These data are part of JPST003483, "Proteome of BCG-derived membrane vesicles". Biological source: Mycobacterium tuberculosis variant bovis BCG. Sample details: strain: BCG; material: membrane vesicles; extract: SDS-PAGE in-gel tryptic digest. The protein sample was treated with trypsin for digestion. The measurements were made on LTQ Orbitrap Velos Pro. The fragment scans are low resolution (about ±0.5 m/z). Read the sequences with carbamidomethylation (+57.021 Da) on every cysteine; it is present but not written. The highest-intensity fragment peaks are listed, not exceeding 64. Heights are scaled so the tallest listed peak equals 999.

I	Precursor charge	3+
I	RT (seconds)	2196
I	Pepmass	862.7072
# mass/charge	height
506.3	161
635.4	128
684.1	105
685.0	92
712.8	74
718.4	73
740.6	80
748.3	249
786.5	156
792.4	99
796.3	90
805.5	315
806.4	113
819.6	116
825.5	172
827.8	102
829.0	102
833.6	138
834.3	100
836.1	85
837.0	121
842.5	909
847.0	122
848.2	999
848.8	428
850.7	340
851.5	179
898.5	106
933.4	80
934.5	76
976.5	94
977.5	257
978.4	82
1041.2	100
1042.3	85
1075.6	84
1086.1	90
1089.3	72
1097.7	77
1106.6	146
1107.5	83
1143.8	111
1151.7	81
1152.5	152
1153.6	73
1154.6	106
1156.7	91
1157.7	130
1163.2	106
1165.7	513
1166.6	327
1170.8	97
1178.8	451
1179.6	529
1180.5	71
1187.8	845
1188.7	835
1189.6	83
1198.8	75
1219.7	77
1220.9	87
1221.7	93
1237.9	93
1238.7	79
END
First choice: unassigned
Measured neutral mass: 2585.100 Da